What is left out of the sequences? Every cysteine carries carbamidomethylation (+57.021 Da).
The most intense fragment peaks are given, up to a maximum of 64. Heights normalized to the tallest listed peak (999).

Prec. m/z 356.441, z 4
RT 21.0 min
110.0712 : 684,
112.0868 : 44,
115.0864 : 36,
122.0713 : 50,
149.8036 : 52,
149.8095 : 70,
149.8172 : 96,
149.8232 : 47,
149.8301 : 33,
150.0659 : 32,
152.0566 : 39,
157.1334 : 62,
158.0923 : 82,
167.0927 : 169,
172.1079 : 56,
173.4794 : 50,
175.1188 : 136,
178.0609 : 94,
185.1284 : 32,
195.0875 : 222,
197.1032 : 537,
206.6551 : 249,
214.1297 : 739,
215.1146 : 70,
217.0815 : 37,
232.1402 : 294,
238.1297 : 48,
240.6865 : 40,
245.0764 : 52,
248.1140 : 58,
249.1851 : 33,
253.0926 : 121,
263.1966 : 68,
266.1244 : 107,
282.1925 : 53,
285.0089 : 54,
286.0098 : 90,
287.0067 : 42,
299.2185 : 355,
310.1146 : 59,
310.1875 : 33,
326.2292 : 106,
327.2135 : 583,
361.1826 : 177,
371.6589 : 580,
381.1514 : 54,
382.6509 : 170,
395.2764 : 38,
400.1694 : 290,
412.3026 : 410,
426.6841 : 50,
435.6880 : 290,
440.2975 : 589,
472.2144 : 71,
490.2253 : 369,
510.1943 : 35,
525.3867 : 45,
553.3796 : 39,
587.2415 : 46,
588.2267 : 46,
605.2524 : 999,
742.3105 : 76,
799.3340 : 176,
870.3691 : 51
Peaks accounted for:
175.1188 → y1 +R
232.1402 → y2 +G
361.1826 → y3 +E
490.2253 → y4 +E
605.2524 → y5 +D
742.3105 → y6 +H
371.6589 → y6²⁺
799.3340 → y7 +G
400.1694 → y7²⁺
870.3691 → y8 +A
435.6880 → y8²⁺
214.1297 → b2 +GR
327.2135 → b3 +L
440.2975 → b4 +L
553.3796 → b5 +L
158.0923 → y1-NH3
215.1146 → y2-NH3
472.2144 → y4-H2O
587.2415 → y5-H2O
588.2267 → y5-NH3
426.6841 → y8-H2O²⁺
197.1032 → b2-NH3
310.1875 → b3-NH3
299.2185 → a3
412.3026 → a4
525.3867 → a5
157.1334 → int LA-CO
167.0927 → int GH-CO
185.1284 → int LA
195.0875 → int GH
217.0815 → int DE-CO
245.0764 → int DE
253.0926 → int HD
266.1244 → int AGH
310.1146 → int GHD
381.1514 → int AGHD
110.0712 → Imm-H
112.0868 → Imm-R-NH3
Candidate sequences:
1. GRLLLAGHDEEGR	99%
Modified residues: none
Molecular formula: C59H99N21O20
Monoisotopic mass: 1421.7375 Da
Matched intensity: 83%
Bond coverage: 11 of 12
Protein: YojF family protein (K1I37_07015, T0BS16)
Location: 90-102

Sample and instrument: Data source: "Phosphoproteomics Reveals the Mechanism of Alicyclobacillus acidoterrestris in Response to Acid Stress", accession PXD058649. Source species: Alicyclobacillus acidoterrestris. The protease used was trypsin. Fragmentation was carried out by HCD, with Q Exactive HF as the instrument.